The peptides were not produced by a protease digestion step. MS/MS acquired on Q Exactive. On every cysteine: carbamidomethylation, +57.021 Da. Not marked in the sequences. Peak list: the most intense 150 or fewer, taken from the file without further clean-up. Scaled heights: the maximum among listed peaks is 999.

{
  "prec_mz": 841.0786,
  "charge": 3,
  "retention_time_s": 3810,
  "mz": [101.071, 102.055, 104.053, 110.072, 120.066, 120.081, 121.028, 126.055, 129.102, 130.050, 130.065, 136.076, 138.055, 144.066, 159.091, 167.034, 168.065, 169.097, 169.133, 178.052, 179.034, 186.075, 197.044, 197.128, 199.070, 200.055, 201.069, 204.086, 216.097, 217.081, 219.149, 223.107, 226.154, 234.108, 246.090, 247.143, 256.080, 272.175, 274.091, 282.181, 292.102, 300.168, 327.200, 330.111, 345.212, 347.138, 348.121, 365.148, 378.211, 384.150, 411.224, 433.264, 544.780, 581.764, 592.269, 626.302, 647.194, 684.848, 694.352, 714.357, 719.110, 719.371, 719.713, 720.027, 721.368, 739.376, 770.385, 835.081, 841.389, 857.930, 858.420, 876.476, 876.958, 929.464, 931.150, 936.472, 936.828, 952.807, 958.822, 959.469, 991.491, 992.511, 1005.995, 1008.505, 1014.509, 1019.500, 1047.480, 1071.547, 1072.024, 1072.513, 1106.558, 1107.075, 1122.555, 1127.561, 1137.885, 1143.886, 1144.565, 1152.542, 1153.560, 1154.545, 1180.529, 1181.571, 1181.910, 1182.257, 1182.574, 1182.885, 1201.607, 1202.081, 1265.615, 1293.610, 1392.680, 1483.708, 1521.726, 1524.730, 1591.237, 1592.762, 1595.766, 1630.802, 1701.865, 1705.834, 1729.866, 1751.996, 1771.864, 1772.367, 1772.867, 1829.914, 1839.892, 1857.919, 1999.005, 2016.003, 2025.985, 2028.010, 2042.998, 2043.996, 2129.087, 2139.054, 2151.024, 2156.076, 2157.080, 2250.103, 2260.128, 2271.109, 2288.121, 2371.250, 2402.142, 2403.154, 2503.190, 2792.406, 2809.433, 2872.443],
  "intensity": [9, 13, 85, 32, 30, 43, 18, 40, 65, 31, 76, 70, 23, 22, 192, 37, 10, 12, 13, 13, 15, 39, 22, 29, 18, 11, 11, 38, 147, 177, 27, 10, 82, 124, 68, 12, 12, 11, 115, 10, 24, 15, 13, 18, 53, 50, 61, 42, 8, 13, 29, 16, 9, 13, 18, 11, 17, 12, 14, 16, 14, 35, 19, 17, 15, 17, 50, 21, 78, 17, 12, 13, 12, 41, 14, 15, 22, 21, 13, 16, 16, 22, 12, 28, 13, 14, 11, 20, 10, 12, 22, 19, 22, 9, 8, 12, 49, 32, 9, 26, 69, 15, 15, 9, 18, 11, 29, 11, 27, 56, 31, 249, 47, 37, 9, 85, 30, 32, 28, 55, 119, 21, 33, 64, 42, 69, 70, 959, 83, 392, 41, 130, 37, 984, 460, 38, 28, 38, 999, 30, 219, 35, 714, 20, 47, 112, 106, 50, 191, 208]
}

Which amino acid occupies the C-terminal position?
Threonine, symbol T.

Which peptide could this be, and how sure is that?
YSKYLDSRRAQDFVQWLMNT
Reliability: 98%
Other possibilities: none close

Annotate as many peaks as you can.
101.07 [Imm-Q] | 102.06 [y1-H2O] | 104.05 [Imm-M] | 120.07 [y1] | 120.08 [Imm-F] | 136.08 [Imm-Y] | 159.09 [Imm-W] | 216.10 [y2-H2O] | 217.08 [y2-NH3] | 219.15 [internal FV-CO] | 223.11 [a2] | 234.11 [y2] | 246.09 [internal MN] | 247.14 [internal FV] | 272.18 [internal WL-CO] | 300.17 [internal WL] | 347.14 [y3-H2O] | 348.12 [y3-NH3] | 365.15 [y3] | 684.85 [b11++] | 835.08 [prec-H2O+++] | 929.46 [b15++] | 1072.02 [y17++] | 1127.56 [y18-NH3++] | 1144.57 [b18++] | 1483.71 [b12] | 1630.80 [b13] | 1701.87 [a14] | 1729.87 [b14] | 1829.91 [a15] | 1839.89 [b15-H2O] | 1857.92 [b15] | 2016.00 [a16] | 2025.99 [b16-H2O] | 2044.00 [b16] | 2129.09 [a17] | 2139.05 [b17-H2O] | 2157.08 [b17] | 2260.13 [a18] | 2271.11 [y18] | 2288.12 [b18] | 2402.14 [b19] | 2403.15 [b19 iso1]

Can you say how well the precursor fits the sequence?
Compared with the calculated m/z (841.0813), the error amounts to -3.2 ppm.

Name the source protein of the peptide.
Pro-glucagon (GCG, P01275, Homo sapiens), residues 62 to 81; it is shared, with other genes numbering 1.